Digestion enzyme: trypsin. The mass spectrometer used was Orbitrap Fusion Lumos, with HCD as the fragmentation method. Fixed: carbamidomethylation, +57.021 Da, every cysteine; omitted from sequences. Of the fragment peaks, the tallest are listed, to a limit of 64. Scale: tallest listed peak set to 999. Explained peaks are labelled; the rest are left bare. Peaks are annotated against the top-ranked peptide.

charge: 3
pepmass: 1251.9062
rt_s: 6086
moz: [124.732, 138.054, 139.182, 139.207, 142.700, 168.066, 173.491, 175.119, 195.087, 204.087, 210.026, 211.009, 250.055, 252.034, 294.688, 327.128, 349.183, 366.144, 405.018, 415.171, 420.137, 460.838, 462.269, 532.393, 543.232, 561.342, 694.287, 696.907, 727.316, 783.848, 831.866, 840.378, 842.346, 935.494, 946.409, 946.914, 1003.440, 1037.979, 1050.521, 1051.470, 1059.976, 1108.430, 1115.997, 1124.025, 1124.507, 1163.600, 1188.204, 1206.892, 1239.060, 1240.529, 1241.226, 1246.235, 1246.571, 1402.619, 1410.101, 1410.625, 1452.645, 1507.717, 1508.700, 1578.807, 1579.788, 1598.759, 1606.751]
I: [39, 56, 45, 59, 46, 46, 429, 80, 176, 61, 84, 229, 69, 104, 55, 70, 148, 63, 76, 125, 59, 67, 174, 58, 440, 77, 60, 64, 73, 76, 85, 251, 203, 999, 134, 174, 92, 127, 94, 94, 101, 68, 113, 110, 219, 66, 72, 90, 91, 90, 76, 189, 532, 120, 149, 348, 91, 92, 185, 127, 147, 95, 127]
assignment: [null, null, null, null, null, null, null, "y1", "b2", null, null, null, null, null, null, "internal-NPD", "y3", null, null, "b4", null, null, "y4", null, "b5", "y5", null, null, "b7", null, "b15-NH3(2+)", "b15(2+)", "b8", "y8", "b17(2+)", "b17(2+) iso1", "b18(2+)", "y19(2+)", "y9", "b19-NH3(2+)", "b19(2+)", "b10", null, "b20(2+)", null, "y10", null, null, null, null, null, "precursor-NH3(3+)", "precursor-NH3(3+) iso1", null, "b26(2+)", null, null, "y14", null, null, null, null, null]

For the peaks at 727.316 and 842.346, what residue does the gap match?
The match is aspartate (D): gap 115.030, residue mass 115.027.

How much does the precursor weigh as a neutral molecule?
3752.697 Da, the result of (m/z minus 1.00728) times 3.

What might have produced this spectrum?
1) HGGYQPSDEHKTDLNPDNLQGGDDLDPNYVLSSR (near certain, 99%)

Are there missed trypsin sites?
Count: 1. Location: after K11.

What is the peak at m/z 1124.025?
The peak at m/z 1124.025 is assigned to b20(2+), which represents the first 20 residues (HGGYQPSDEHKTDLNPDNLQ), charge 2+.